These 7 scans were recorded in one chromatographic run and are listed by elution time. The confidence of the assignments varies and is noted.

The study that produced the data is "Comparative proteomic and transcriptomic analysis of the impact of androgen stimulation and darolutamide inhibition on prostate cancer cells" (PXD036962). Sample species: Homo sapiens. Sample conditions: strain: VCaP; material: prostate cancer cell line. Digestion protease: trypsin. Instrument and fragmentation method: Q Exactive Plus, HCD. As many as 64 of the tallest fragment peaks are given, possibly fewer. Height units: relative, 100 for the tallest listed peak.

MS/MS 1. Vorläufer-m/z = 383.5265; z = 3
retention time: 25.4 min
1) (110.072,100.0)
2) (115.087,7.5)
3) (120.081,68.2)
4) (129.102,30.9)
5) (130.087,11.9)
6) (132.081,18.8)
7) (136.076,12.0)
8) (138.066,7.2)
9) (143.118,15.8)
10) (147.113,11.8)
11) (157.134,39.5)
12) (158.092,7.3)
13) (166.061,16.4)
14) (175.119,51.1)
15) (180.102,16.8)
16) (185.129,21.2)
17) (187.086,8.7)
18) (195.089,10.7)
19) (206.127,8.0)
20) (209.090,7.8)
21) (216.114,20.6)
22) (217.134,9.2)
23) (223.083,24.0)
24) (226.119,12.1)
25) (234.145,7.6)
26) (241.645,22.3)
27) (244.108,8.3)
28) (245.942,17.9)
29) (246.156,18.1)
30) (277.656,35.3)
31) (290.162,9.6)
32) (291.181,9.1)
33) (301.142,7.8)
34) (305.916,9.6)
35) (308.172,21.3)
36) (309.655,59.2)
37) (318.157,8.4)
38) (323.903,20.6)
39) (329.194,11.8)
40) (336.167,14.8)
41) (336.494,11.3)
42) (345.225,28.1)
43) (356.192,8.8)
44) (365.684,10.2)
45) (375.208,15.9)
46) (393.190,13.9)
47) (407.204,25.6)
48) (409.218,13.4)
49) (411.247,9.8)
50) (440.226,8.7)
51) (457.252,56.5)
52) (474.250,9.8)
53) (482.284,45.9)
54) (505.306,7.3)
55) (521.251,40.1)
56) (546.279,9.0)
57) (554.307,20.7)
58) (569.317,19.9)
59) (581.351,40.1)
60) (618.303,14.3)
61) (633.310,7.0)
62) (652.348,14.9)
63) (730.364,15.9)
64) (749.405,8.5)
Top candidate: (fo)-HGIPM(ox)SHVAR, moderate
Ions assigned:
- y_1, 175.119
- y_2, 246.156
- y_3, 345.225
- y_4, 482.284
- y_4++, 241.645
- y_5, 569.317
- y_7++, 407.204
- b_1, 166.061
- b_2, 223.083
- b_3, 336.167
- y_1-NH3, 158.092
- y_7-CH4SO, 749.405
- y_7-CH4SO++, 375.208
- b_3-H2O, 318.157
- a_1, 138.066
- a_2, 195.089
- a_3, 308.172
- immonium H, 110.072

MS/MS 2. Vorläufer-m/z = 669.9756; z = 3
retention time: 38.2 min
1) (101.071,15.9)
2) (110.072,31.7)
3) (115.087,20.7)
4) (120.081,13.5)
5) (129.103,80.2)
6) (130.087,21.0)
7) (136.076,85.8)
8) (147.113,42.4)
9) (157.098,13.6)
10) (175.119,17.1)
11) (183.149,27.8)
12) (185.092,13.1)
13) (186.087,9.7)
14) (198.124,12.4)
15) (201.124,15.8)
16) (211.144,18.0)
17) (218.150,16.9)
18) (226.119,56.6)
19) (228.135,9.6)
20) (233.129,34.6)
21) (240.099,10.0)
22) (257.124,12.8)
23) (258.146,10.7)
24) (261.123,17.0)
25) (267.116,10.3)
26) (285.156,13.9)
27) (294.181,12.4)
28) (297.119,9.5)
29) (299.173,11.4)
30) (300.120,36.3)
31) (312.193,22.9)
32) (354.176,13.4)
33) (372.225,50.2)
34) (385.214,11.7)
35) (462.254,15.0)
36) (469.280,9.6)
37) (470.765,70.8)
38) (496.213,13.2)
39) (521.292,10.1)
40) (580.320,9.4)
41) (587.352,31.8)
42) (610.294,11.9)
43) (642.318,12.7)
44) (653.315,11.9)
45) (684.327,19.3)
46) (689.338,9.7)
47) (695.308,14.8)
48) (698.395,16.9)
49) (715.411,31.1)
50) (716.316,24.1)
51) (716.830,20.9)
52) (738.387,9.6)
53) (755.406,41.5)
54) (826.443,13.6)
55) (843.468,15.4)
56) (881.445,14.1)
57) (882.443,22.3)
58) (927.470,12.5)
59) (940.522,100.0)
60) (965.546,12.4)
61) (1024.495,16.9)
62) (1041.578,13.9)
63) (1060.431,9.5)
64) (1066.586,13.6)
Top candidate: YPSDLPYM(ox)GSYHAHPQK via the M+1 peak, strong
Ions assigned:
- y_1, 147.113
- y_3, 372.225
- y_5, 580.320
- y_9, 1024.495
- b_2, 261.123
- y_1-H2O, 129.103
- y_1-NH3, 130.087
- y_2-NH3, 258.146
- a_2, 233.129
- int(PSD), 300.120
- immonium Q, 101.071
- immonium H, 110.072
- immonium Y, 136.076

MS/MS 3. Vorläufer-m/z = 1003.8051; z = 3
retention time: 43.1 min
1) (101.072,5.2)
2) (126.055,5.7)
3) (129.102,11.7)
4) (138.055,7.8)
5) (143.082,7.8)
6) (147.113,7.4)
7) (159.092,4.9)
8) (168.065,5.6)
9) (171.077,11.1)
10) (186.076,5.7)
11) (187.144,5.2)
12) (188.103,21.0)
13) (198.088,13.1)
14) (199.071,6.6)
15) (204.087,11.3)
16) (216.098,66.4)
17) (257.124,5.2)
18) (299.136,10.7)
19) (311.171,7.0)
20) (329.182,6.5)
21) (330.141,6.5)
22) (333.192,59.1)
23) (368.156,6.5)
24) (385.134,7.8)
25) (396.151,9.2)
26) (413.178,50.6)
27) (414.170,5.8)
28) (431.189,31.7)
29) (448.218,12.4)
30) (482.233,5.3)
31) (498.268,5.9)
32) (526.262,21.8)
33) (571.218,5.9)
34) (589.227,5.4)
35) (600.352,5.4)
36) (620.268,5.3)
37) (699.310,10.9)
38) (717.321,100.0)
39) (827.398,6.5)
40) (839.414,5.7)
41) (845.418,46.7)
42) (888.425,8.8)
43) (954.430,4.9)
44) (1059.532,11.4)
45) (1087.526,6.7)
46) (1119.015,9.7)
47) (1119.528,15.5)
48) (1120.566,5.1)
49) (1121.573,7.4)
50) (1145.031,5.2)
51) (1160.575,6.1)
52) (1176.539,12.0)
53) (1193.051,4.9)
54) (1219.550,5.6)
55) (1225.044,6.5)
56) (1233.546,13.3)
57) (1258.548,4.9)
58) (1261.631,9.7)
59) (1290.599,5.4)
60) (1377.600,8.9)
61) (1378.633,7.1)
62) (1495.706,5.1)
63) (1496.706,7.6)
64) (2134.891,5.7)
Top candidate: NTNTINN(deam)GTQQQAQSM(ox)TTTIKPGDDWK, moderate / NTNTINNGTQQQ(deam)AQSM(ox)TTTIKPGDDWK, very weak / NTNTINNGTQQ(deam)QAQSM(ox)TTTIKPGDDWK, very weak / NTNTINNGTQ(deam)QQAQSM(ox)TTTIKPGDDWK, very weak
Too few site-determining ions to place the modification firmly.
Ions assigned (first sequence):
- y_1, 147.113
- y_2, 333.192
- y_3, 448.218
- y_5, 620.268
- y_6, 717.321
- y_7, 845.418
- y_9, 1059.532
- y_11, 1261.631
- y_13, 1495.706
- y_20++, 1119.015
- y_21++, 1176.539
- y_22++, 1233.546
- b_2, 216.098
- b_3, 330.141
- b_4, 431.189
- y_1-H2O, 129.102
- y_6-H2O, 699.310
- y_7-H2O, 827.398
- y_22-NH3++, 1225.044
- b_2-H2O, 198.088
- b_2-NH3, 199.071
- b_4-H2O, 413.178
- b_5-H2O, 526.262
- a_2, 188.103
- int(QQ), 257.124
- int(NTI-H2O), 311.171
- int(NTI), 329.182
- int(PGDD), 385.134
- int(PGDDW), 571.218
- immonium Q, 101.072
- immonium W, 159.092
- y_13 M+1, 1496.706

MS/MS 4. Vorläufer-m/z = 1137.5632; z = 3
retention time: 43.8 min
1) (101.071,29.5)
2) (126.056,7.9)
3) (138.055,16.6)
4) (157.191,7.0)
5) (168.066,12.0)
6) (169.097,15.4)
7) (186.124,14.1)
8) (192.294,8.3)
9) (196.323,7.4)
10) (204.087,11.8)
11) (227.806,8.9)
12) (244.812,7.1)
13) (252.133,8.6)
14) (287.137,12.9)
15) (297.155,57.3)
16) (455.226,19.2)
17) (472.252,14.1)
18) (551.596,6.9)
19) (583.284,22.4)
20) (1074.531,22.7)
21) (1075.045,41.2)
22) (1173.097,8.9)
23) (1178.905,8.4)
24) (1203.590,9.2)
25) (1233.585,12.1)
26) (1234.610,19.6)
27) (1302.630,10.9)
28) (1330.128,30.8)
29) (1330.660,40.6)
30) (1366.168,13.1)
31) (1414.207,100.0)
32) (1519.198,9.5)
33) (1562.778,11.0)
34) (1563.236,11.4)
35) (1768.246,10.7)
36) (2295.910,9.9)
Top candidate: TGQPAQPAPSAQ(deam)QPPRPPASPDEPSVAASSVGSSR, very weak / TGQPAQPAPSAQQ(deam)PPRPPASPDEPSVAASSVGSSR, very weak / TGQPAQPAPSAQQPPRPPASPDEPSVAASSVGSSR(cit), very weak
Too few site-determining ions to place the modification firmly.
Ions assigned (first sequence):
- y_13, 1233.585
- y_22++, 1074.531
- y_27++, 1330.660
- y_28++, 1366.168
- y_32++, 1562.778
- b_3, 287.137
- b_5, 455.226
- b_6, 583.284
- int(QPA), 297.155
- immonium Q, 101.071

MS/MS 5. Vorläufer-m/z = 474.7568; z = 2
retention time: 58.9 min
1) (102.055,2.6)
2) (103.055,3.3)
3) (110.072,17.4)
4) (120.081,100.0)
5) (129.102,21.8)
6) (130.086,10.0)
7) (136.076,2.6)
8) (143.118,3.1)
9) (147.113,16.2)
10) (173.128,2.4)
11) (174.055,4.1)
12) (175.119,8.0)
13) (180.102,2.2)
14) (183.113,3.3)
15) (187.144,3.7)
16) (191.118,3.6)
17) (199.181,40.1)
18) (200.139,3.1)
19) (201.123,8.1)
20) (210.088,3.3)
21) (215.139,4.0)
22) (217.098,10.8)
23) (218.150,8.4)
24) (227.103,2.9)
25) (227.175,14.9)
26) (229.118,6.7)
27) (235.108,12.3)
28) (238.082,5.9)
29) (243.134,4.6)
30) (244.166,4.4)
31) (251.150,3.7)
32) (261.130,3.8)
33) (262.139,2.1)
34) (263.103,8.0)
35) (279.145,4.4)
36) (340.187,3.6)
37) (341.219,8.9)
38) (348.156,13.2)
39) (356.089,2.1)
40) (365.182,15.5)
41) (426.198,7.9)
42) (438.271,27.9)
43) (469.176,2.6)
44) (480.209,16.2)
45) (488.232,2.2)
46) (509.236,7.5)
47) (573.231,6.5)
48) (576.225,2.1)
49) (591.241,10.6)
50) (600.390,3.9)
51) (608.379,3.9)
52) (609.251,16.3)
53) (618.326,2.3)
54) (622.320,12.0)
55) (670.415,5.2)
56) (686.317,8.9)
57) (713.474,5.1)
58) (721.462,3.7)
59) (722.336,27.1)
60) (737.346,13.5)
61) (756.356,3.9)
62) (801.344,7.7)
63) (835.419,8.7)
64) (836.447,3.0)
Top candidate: ILIEDW(diox)K, strong
Ions assigned:
- y_1, 147.113
- y_2, 365.182
- y_3, 480.209
- y_4, 609.251
- y_5, 722.336
- y_6, 835.419
- b_2, 227.175
- y_1-H2O, 129.102
- y_1-NH3, 130.086
- y_2-NH3, 348.156
- y_4-H2O, 591.241
- a_2, 199.181
- immonium E, 102.055

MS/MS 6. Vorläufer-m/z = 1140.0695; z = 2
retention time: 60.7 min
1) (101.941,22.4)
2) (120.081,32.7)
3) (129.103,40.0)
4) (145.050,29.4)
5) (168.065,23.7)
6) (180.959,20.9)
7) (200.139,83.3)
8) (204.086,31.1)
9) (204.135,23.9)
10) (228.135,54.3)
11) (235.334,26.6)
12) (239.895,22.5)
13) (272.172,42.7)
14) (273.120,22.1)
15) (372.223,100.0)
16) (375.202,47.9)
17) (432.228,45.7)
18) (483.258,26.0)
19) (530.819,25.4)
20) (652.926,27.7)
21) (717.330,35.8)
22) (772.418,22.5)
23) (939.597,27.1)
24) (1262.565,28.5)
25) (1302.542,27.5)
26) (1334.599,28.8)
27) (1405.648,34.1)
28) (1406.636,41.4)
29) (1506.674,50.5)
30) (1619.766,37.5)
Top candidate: NIFGVQLTASGEESKSEEPAGK via the M+1 peak, strong
Ions assigned:
- y_2, 204.135
- y_4, 372.223
- y_7, 717.330
- y_13, 1334.599
- y_14, 1405.648
- y_15, 1506.674
- y_16, 1619.766
- b_2, 228.135
- b_3, 375.202
- b_4, 432.228
- y_1-H2O, 129.103
- y_5-H2O, 483.258
- a_2, 200.139
- immonium F, 120.081

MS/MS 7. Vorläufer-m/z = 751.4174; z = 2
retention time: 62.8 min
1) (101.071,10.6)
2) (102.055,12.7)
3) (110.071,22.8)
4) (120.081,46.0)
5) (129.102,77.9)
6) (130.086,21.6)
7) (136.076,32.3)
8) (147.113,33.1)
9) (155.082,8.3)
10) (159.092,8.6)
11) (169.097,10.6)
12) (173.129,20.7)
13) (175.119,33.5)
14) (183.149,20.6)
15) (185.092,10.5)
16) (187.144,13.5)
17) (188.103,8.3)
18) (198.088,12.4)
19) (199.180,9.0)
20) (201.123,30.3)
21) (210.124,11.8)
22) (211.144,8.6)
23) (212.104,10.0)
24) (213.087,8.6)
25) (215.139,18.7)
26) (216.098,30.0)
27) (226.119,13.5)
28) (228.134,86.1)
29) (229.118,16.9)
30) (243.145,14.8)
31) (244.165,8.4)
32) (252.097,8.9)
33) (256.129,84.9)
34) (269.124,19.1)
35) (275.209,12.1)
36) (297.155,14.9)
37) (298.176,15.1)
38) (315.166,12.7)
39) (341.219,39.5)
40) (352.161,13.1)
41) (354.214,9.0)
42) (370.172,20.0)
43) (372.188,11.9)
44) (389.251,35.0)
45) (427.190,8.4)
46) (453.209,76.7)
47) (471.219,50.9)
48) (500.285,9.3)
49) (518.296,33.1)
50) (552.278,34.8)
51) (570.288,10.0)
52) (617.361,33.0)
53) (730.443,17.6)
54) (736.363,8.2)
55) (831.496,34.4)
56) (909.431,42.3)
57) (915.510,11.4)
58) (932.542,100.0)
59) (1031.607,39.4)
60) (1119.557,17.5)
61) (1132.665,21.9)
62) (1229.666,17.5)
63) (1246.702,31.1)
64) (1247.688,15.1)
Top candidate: (fo)-AGVNTVTTLVENKK, strong
Ions assigned:
- y_1, 147.113
- y_2, 275.209
- y_3, 389.251
- y_4, 518.296
- y_5, 617.361
- y_6, 730.443
- y_7, 831.496
- y_8, 932.542
- y_9, 1031.607
- y_10, 1132.665
- y_11, 1246.702
- b_3, 256.129
- b_4, 370.172
- b_5, 471.219
- b_6, 570.288
- y_1-H2O, 129.102
- y_1-NH3, 130.086
- y_4-H2O, 500.285
- y_8-NH3, 915.510
- y_11-NH3, 1229.666
- b_4-H2O, 352.161
- b_5-H2O, 453.209
- b_6-H2O, 552.278
- a_3, 228.134
- int(TV-CO), 173.129
- int(TL-CO), 187.144
- int(NT-CO), 188.103
- int(NT-H2O), 198.088
- int(TV), 201.123
- int(TL), 215.139
- int(NT), 216.098
- int(VE), 229.118
- int(NK), 243.145
- int(VNT-H2O), 297.155
- int(VNT), 315.166
- int(ENK), 372.188
- immonium E, 102.055